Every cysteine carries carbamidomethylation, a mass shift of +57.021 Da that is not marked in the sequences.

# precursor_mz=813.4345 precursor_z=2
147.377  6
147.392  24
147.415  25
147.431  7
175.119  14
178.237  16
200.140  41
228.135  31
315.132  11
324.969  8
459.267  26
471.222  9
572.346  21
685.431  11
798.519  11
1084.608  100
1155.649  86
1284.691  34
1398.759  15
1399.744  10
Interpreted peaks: 175.119: y1; 200.140: a2; 228.135: b2; 315.132: internal NEA; 459.267: y5; 471.222: b4; 572.346: y6; 685.431: y7; 798.519: y8; 1084.608: y11; 1155.649: y12; 1284.691: y13
Match: NLNEAGNDLLLAAAAR
Estimated confidence: 0.99
Elemental formula: C68H116N22O24
Monoisotopic mass: 1624.8533 Da
Precursor mass error: +0.7 ppm
Intensity explained: 78%
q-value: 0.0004
From protein: Dystrophin-like (LOC113506467, A0A7E5WY61)
Location: 1181-1196
Species: Trichoplusia ni

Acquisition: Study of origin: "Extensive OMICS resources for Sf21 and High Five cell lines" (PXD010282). Species in the dataset: Spodoptera frugiperda and Trichoplusia ni. Recorded for this sample: strain: High Five; material: cells; extract: tryptic peptides, high pH reversed-phase prefractionated; method: MaxQuant Andromeda peak list, HCD FTMS. Peptides were generated by digestion with trypsin. Peaks come from MaxQuant's processed lists, in which most multiply charged fragments are given as 1+.